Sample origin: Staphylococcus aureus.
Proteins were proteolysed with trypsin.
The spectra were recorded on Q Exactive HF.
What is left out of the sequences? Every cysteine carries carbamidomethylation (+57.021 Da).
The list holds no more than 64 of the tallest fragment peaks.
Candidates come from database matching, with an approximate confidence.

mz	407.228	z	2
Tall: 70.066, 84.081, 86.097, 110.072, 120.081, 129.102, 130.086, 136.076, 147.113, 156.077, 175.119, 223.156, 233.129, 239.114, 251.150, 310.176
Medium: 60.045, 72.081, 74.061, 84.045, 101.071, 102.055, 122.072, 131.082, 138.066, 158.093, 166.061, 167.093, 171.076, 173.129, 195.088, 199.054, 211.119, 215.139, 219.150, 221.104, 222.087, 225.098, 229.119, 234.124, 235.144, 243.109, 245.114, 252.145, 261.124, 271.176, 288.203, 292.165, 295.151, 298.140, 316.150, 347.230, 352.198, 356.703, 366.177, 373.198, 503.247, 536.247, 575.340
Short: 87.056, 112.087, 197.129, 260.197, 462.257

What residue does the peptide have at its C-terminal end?
Lysine, K.

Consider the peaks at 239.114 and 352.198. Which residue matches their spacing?
The step is 113.084; leucine or isoleucine (L/I) has residue mass 113.084 and matches it.

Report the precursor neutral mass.
812.441 Da, from (m/z − 1.00728) × 2.

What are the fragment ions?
{"147.113": "y1 +K", "260.197": "y2 +I", "347.230": "y3 +S", "462.257": "y4 +D", "575.340": "y5 +I", "356.703": "y6^2 +H", "239.114": "b2 +TH", "352.198": "b3 +I", "129.102": "y1-H2O", "130.086": "y1-NH3", "221.104": "b2-H2O", "536.247": "b5-H2O", "74.061": "a1", "211.119": "a2", "298.140": "internal IDS-H2O", "316.150": "internal IDS", "366.177": "internal HID", "60.045": "S immonium", "84.081": "K-NH3 immonium", "86.097": "L/I immonium", "110.072": "H immonium"}

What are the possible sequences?
THIDSIK
Assignment confidence: 99%

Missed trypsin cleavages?
There are none.

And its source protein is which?
M42 family peptidase (D7S40_02525, A0A641ACM8), residues 322 to 328 (not unique: other genes encoding it, 6).

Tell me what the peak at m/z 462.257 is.
m/z 462.257 is due to y4, that is, the last 4 residues (DSIK), charge 1+.

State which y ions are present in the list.
y1, y2, y3, y4, y5 and y6.